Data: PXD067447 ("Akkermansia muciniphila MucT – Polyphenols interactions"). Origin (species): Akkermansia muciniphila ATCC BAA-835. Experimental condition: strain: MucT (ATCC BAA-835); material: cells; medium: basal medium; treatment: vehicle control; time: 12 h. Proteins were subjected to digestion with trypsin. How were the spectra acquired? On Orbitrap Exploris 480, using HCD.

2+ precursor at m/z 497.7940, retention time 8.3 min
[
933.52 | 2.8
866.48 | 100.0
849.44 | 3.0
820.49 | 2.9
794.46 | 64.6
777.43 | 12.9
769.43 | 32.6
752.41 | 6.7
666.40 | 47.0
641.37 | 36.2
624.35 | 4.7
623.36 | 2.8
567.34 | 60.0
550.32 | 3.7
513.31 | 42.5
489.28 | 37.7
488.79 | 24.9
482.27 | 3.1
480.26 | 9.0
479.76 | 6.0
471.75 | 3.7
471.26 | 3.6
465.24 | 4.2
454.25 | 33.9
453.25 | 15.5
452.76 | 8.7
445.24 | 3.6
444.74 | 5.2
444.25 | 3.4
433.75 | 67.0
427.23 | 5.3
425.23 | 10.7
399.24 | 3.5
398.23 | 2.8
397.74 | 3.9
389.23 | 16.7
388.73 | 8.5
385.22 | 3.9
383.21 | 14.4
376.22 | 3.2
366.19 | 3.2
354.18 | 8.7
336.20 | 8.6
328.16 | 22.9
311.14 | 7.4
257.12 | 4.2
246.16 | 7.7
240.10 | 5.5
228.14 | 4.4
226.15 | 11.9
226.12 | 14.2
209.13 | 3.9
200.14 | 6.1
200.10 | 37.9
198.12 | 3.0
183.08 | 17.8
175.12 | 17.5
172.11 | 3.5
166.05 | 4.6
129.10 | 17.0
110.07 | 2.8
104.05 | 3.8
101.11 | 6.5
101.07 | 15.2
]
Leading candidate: KPQQPQLR 0.99
Precursor mass error: +1.5 ppm
Intensity explained: 49%
Bond coverage: 5 of 7
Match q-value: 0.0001
Taxon: Akkermansia muciniphila
Measured neutral mass: 993.573 Da
Matched peaks:
- y7, 866.48
- y7^2, 433.75
- y4, 513.31
- parent-17^2, 489.28
- y5, 641.37
- y6, 769.43
- parent-18^2, 488.79
- y1, 175.12
- imm. Q, 101.07
- int PQ, 226.12
- b2, 226.15
- y7-17^2, 425.23
- int PQQ, 354.18
- b3-18, 336.20
- y6-17, 752.41
- a1, 101.11
- y5-17, 624.35
- b4-17, 465.24
- int QQ, 257.12
- b2-17, 209.13
- y6^2, 385.22
- y3-17, 399.24
- b4, 482.27
- int PQ-28, 198.12
Probable co-eluting peptide: AQQVLAHAR, 2+, precursor 497.28. Ions: b2 200.10, y2 246.16, b3 328.16, y3 383.21, b4 427.23, y4 454.25, y5 567.34, y6 666.40, y7 794.46